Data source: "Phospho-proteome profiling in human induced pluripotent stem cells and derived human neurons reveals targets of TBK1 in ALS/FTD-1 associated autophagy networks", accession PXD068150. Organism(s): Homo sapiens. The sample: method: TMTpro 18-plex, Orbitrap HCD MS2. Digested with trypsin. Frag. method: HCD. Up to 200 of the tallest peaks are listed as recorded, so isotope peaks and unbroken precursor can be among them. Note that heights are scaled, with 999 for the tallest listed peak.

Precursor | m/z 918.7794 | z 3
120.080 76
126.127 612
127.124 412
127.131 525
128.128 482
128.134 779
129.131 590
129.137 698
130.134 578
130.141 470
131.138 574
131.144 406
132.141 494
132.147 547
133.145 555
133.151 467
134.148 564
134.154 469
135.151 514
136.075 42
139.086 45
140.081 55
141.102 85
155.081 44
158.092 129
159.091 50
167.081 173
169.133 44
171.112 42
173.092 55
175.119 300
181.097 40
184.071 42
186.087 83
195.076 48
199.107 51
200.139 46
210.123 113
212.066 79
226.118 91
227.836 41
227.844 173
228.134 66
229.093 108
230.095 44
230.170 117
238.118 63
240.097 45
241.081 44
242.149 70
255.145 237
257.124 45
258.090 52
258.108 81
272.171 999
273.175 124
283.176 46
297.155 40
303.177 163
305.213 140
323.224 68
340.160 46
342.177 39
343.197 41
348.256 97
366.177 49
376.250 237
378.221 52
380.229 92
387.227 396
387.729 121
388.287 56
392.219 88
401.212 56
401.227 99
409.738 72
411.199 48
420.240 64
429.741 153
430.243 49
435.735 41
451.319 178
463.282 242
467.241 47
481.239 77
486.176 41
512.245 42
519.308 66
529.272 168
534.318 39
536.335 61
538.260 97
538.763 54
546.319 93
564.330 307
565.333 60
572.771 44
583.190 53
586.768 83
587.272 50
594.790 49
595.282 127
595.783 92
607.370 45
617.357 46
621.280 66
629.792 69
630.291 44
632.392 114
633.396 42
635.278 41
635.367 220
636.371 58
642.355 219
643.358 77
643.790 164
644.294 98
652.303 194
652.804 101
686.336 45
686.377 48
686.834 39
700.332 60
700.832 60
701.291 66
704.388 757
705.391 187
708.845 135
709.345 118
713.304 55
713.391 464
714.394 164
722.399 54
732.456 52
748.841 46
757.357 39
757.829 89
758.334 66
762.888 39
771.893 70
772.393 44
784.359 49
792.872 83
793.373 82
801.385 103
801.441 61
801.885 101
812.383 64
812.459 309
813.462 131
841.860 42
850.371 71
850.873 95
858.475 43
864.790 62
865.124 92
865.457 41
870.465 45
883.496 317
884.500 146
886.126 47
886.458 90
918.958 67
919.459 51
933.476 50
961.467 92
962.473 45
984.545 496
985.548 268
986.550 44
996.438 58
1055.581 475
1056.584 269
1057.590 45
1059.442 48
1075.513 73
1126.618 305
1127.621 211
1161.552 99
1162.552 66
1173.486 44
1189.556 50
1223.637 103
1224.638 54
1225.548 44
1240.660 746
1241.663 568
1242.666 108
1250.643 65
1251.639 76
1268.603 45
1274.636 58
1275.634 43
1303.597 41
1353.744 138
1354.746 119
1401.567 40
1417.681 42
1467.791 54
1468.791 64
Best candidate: [TMTpro]-ASTAS[Phospho]PC[Carbamidomethyl]NNNINAATAVALQEPR
Confidence in the match: almost certain, 99%
Lower-ranked matches: none close
Error: +1.3 ppm; Share of listed intensity explained: 73%; Cleavages seen: 20 of 22; Protein match: La-related protein 4 (LARP4, Q71RC2); Residues: 593-615; Organism: Homo sapiens; Neutral mass: 2753.316 Da; Residues the ladder does not order: S5-C7
Peaks accounted for: 272.171 is y2; 128.134 is reporter ion; 704.388 is b5-H3PO4; 1240.660 is y12; 129.137 is reporter ion; 126.127 is reporter ion; 129.131 is reporter ion; 130.134 is reporter ion; 131.138 is reporter ion; 1241.663 is y12 isotope; 134.148 is reporter ion; 133.145 is reporter ion; 132.147 is reporter ion; 127.131 is reporter ion; 135.151 is reporter ion; 984.545 is y9; 132.141 is reporter ion; 128.128 is reporter ion; 1055.581 is y10; 130.141 is reporter ion; 134.154 is reporter ion; 133.151 is reporter ion; 713.391 is y6; 127.124 is reporter ion; 131.144 is reporter ion; 883.496 is y8; 812.459 is y7; 564.330 is b3; 1126.618 is y11; 175.119 is y1; 1056.584 is y10 isotope; 985.548 is y9 isotope; 463.282 is b2; 255.145 is y2-NH3; 376.250 is b1; 635.367 is b4; 642.355 is y5; 1127.621 is y11 isotope; 705.391 is b5-H3PO4 isotope; 529.272 is y4; 714.394 is y6 isotope; 884.500 is y8 isotope; 305.213 is intact tag; 1353.744 is y13; 813.462 is y7 isotope; 158.092 is y1-NH3; 273.175 is y2 isotope; 1354.746 is y13 isotope; 229.093 is internal NN; 1242.666 is y12 2nd isotope; 1223.637 is y12-NH3; 348.256 is a1; 546.319 is b3-H2O; 961.467 is b7-H3PO4; 186.087 is internal NA; 258.108 is internal QE; 643.358 is y5 isotope; 1075.513 is b8-H3PO4; 242.149 is internal LQ; 228.134 is internal NI; 1468.791 is y14 isotope; 801.441 is b6-H3PO4; 536.335 is a3; 565.333 is b3 isotope; 636.371 is b4 isotope; 401.212 is y3; 173.092 is internal TA; 713.304 is internal PC[Carbamidomethyl]NNNI; 1467.791 is y14; 1224.638 is y12-NH3 isotope; 258.090 is internal PC[Carbamidomethyl]; 1189.556 is b9-H3PO4; 784.359 is b5-H2O; 1059.442 is b7; 617.357 is b4-H2O; 200.139 is internal NI-CO; 607.370 is a4; 1057.590 is y10 2nd isotope; 240.097 is internal QE-H2O; 257.124 is internal NAA; 962.473 is b7-H3PO4 isotope; 986.550 is y9 2nd isotope; 230.095 is internal PC[Carbamidomethyl]-CO; 1173.486 is b8; 155.081 is internal TA-H2O; 171.112 is internal AV; 512.245 is y4-NH3; 343.197 is internal ATAV; 1303.597 is b10-H3PO4; 486.176 is internal PC[Carbamidomethyl]NN; 1401.567 is b10; 342.177 is internal NNI